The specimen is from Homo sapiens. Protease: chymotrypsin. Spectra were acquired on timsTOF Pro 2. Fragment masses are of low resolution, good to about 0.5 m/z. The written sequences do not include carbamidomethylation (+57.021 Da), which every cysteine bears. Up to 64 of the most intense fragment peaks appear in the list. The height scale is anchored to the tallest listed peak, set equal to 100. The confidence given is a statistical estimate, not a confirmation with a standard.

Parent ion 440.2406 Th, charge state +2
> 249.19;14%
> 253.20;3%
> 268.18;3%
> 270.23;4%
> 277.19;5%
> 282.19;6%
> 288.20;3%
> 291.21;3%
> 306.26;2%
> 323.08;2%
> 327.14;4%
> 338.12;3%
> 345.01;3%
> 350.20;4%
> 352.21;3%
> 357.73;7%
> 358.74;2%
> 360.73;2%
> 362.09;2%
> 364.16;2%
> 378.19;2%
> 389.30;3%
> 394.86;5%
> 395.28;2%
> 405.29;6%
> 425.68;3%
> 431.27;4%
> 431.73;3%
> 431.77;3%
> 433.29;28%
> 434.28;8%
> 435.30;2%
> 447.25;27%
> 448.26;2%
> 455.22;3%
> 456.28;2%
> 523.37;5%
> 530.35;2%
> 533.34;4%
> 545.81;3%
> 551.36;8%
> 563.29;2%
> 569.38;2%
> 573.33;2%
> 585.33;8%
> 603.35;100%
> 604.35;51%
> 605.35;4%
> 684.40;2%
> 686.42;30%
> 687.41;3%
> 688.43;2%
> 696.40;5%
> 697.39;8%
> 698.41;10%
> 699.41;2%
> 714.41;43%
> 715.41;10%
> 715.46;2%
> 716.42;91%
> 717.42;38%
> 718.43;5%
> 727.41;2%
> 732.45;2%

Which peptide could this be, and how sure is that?
YLRPPSF
Confidence: 0.99

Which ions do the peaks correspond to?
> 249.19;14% a2
> 253.20;3% y2
> 268.18;3% unknown
> 270.23;4% unknown
> 277.19;5% b2
> 282.19;6% unknown
> 288.20;3% unknown
> 291.21;3% unknown
> 306.26;2% unknown
> 323.08;2% unknown
> 327.14;4% unknown
> 338.12;3% unknown
> 345.01;3% unknown
> 350.20;4% y3
> 352.21;3% unknown
> 357.73;7% unknown
> 358.74;2% unknown
> 360.73;2% unknown
> 362.09;2% unknown
> 364.16;2% unknown
> 378.19;2% unknown
> 389.30;3% unknown
> 394.86;5% unknown
> 395.28;2% unknown
> 405.29;6% a3
> 425.68;3% unknown
> 431.27;4% unknown
> 431.73;3% unknown
> 431.77;3% unknown
> 433.29;28% b3
> 434.28;8% b3 isotope
> 435.30;2% unknown
> 447.25;27% y4
> 448.26;2% y4 isotope
> 455.22;3% unknown
> 456.28;2% unknown
> 523.37;5% unknown
> 530.35;2% b4
> 533.34;4% unknown
> 545.81;3% unknown
> 551.36;8% unknown
> 563.29;2% unknown
> 569.38;2% unknown
> 573.33;2% unknown
> 585.33;8% y5-H2O
> 603.35;100% y5
> 604.35;51% y5 isotope
> 605.35;4% unknown
> 684.40;2% unknown
> 686.42;30% a6
> 687.41;3% unknown
> 688.43;2% unknown
> 696.40;5% b6-H2O
> 697.39;8% b6-NH3
> 698.41;10% y6-H2O
> 699.41;2% unknown
> 714.41;43% b6
> 715.41;10% b6 isotope
> 715.46;2% unknown
> 716.42;91% y6
> 717.42;38% y6 isotope
> 718.43;5% unknown
> 727.41;2% unknown
> 732.45;2% unknown

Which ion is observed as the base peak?
For m/z 603.35, the assignment is y5: the last 5 residues (RPPSF), charge 1+.